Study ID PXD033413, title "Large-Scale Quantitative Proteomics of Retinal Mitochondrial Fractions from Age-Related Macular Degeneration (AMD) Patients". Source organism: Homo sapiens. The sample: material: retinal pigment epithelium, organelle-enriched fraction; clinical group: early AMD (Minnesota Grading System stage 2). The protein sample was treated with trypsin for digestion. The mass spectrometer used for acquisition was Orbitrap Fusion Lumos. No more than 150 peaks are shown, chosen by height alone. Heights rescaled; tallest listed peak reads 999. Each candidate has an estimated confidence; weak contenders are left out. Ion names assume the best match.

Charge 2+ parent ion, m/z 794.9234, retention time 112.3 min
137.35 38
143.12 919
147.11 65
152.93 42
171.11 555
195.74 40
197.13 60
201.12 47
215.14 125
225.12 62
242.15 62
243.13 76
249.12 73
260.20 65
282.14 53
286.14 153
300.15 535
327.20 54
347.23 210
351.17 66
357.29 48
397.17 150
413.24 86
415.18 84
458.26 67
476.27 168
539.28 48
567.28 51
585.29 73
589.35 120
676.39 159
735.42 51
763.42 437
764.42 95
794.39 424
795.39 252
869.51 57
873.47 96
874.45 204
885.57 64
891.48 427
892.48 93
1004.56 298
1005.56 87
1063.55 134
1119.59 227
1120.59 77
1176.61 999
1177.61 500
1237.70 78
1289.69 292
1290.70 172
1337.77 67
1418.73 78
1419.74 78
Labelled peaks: y1 = 147.11; y2 = 260.20; y3 = 347.23; y4 = 476.27; y5 = 589.35; y6 = 676.39; y7 = 763.42; y8 = 891.48; y9 = 1004.56; y10 = 1119.59; y11 = 1176.61; y12 = 1289.69; y13 = 1418.73; b2 = 171.11; b3 = 300.15; b4 = 413.24; b6 = 585.29; y4-H2O = 458.26; y8-H2O = 873.47; y8-NH3 = 874.45; b3-H2O = 282.14; b6-H2O = 567.28; a2 = 143.12; internal SI = 201.12; internal IE-CO = 215.14; internal IE-H2O = 225.12; internal IQ = 242.15; internal IE = 243.13; internal LGD = 286.14; internal ELGD = 415.18; y7 isotope = 764.42; y8 isotope = 892.48; y9 isotope = 1005.56; y10 isotope = 1120.59; y11 isotope = 1177.61; y12 isotope = 1290.70; y13 isotope = 1419.74
Suggested sequence: GIELGDIQSSIESIK
Match probability: 99%
Formula: C68H117N17O26 | Precursor mass error: -2.1 ppm | Explained intensity: 82% | Backbone bonds with an ion: 13 of 14